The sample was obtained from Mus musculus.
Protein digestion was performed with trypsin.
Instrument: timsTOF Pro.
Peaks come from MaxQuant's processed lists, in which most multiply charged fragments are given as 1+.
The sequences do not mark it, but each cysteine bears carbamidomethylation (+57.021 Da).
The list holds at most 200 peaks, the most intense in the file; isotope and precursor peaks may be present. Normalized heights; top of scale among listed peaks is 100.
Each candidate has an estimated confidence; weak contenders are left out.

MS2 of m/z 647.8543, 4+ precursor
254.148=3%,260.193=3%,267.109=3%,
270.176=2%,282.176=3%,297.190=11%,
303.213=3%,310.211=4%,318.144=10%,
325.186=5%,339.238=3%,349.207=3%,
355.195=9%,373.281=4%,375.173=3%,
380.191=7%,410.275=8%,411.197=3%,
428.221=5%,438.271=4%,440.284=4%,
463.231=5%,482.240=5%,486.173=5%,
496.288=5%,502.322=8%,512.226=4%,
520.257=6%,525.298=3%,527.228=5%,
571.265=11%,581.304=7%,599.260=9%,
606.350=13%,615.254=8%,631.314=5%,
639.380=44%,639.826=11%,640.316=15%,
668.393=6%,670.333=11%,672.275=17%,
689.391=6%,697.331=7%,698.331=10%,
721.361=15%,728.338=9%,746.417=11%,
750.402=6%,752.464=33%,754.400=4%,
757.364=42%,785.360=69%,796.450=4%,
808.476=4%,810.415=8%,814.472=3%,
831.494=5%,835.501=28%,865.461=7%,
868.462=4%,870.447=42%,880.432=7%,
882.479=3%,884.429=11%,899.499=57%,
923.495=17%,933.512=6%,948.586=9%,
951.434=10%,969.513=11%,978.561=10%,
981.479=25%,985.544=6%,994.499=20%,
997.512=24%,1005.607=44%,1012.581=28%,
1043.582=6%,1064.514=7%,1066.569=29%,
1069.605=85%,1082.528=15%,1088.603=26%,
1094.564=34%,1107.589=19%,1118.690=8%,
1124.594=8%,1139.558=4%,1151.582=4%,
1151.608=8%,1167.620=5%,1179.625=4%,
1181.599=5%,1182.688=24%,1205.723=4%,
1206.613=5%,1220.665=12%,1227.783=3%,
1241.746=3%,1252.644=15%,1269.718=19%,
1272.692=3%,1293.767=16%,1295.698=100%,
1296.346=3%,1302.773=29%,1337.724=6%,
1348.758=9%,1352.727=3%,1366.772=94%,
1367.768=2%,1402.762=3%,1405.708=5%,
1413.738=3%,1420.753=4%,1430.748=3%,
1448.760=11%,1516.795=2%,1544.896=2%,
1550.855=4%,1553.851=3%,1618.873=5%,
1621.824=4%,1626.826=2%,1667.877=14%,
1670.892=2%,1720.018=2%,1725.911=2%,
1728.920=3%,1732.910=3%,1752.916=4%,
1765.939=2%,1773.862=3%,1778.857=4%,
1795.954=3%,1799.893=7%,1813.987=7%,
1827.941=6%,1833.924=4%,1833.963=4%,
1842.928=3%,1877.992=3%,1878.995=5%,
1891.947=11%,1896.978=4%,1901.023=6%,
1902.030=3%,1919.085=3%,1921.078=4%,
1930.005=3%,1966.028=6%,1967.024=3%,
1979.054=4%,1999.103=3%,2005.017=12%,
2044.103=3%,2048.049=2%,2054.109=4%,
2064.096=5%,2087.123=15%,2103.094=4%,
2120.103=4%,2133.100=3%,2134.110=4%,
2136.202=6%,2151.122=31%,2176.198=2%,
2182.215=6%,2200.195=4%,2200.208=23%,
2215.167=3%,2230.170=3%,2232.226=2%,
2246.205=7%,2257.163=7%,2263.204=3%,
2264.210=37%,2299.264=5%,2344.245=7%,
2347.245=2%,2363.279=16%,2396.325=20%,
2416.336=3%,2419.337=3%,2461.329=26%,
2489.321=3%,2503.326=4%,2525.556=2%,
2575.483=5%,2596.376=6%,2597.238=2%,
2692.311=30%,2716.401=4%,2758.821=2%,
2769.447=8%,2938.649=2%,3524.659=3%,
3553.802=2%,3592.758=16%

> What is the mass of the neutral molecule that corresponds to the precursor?
2587.388 Da; that is (m/z − 1.00728) times 4.

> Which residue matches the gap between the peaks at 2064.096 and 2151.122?
The step is 87.026; serine (S) has residue mass 87.032 and matches it.

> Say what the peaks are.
[(260.193, "y2"), (373.281, "y3"), (502.322, "y4"), (639.380, "y5"), (752.464, "y6"), (899.499, "y7"), (1012.581, "y8"), (1069.605, "y9"), (1182.688, "y10"), (1269.718, "y11"), (1366.772, "y12"), (1877.992, "y17"), (2064.096, "y19"), (2151.122, "y20"), (2264.210, "y21"), (2363.279, "y22"), (325.186, "b4"), (438.271, "b5"), (525.298, "b6"), (835.501, "y7-CH4SO"), (882.479, "y7-NH3"), (948.586, "y8-CH4SO"), (1005.607, "y9-CH4SO"), (1118.690, "y10-CH4SO"), (1205.723, "y11-CH4SO"), (1302.773, "y12-CH4SO"), (1348.758, "y12-H2O"), (1813.987, "y17-CH4SO"), (1901.023, "y18-CH4SO"), (2087.123, "y20-CH4SO"), (2133.100, "y20-H2O"), (2134.110, "y20-NH3"), (2200.208, "y21-CH4SO"), (2246.205, "y21-H2O"), (2299.264, "y22-CH4SO"), (2396.325, "y23-CH4SO"), (297.190, "a4"), (410.275, "a5"), (254.148, "internal GPV"), (310.211, "internal PVL"), (355.195, "internal GIPS"), (380.191, "internal LHE"), (411.197, "internal SVSH"), (527.228, "internal M(+15.99)LHE"), (1367.768, "y12 M+1"), (1878.995, "y17 M+1"), (1902.030, "y18-CH4SO M+1")]

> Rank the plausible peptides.
AGPVLSVSHGM(+15.99)GIPSIGIM(+15.99)LHELIK
Confidence: 0.99

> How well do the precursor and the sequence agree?
m/z (calc) = 647.8539; error = +0.6 ppm.

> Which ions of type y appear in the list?
y2, y3, y4, y5, y6, y7, y8, y9, y10, y11, y12, y17, y19, y20, y21 and y22.

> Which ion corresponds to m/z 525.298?
Ion b6 is the peak at m/z 525.298: the first 6 residues (AGPVLS), charge 1+.